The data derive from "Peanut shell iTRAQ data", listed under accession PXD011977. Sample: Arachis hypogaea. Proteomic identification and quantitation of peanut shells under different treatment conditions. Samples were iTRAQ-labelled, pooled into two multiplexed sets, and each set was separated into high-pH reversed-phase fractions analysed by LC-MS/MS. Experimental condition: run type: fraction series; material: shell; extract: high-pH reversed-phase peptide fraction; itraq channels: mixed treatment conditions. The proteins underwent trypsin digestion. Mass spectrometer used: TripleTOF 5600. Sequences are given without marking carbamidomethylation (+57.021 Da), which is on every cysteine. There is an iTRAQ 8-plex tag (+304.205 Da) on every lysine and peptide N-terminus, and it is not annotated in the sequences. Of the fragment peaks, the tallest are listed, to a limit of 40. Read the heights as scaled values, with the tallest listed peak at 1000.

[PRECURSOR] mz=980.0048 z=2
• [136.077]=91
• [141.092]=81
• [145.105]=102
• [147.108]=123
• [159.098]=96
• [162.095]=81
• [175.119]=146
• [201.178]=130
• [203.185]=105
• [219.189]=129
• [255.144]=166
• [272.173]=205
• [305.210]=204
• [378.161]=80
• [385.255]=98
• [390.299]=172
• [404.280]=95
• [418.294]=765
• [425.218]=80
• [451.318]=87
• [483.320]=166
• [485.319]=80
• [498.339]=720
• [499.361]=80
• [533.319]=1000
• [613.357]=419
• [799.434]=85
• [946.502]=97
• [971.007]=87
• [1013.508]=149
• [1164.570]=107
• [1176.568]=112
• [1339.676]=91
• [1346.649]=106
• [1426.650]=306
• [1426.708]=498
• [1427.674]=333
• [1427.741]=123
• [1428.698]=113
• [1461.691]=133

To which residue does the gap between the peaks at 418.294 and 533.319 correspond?
The separation is 115.025, consistent with asparagine (N) with deamidation at residue mass 115.027.

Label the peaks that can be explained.
| m/z | ion |
|---|---|
| 175.119 | y1 +R |
| 272.173 | y2 +P |
| 385.255 | y3 +L |
| 498.339 | y4 +I |
| 613.357 | y5 +N(deam) |
| 799.434 | y7 +AD |
| 946.502 | y8 +F |
| 1176.568 | y10 +TE |
| 1339.676 | y11 +Y |
| 1426.708 | y12 +S |
| 418.294 | b1 +I |
| 533.319 | b2 +N(deam) |
| 1013.508 | b6 |
| 1346.649 | b9 +FAD |
| 1461.691 | b10 +N(deam) |
| 255.144 | y2-NH3 |
| 390.299 | a1 |
| 971.007 | parent-H2O++ |
| 136.077 | imm. Y |

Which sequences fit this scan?
IN(deam)SYTEFADN(deam)ILPR [0.99]

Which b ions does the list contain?
b1, b2, b6, b9 and b10.

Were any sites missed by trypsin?
Zero missed sites.